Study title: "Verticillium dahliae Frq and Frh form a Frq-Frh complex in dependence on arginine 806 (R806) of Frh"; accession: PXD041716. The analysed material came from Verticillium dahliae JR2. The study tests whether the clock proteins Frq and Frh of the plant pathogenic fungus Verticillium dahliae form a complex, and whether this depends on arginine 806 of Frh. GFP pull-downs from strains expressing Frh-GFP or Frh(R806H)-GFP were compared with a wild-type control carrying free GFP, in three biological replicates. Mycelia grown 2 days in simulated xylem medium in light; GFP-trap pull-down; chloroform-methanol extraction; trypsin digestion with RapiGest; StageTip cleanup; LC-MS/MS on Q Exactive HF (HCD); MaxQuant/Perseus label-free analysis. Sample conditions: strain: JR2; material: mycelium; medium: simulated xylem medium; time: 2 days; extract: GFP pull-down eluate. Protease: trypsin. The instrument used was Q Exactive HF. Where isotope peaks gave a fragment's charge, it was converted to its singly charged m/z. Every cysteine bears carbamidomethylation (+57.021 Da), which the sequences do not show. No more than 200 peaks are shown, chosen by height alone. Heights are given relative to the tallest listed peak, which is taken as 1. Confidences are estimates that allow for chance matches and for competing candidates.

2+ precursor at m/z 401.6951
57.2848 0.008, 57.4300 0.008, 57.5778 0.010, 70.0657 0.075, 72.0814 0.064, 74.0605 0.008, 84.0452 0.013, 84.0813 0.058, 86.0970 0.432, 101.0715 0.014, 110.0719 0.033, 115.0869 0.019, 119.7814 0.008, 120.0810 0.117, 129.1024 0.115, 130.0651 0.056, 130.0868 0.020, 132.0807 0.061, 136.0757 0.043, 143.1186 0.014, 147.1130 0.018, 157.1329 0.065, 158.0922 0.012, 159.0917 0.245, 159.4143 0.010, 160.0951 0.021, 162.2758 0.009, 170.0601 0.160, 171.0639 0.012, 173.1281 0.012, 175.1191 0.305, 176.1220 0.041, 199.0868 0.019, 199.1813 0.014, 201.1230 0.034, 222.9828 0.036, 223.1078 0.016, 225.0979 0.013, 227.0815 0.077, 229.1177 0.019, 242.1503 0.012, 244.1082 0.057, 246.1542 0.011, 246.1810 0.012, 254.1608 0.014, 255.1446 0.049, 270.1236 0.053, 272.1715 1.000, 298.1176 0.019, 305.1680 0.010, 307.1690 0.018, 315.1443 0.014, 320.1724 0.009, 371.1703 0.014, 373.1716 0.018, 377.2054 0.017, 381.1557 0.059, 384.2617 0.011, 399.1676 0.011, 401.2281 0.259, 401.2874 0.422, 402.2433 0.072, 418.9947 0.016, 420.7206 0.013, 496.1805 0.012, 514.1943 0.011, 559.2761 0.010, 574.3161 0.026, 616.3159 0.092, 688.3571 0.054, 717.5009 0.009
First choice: WGATDPR
Confidence: almost certain
Other candidates: nothing close
PTMs: none | Monoisotopic mass: 801.3770 Da | Bonds covered: 4 of 6 | Stretches of unproven order: W1-G2, T4-D5
Fragment assignments: 175.1191 -> y1, 272.1715 -> y2, 244.1082 -> b2, 315.1443 -> b3, 158.0922 -> y1-NH3, 254.1608 -> y2-H2O, 255.1446 -> y2-NH3, 70.0657 -> immonium P, 74.0605 -> immonium T, 159.0917 -> immonium W, 160.0951 -> immonium W M+1, 176.1220 -> y1 M+1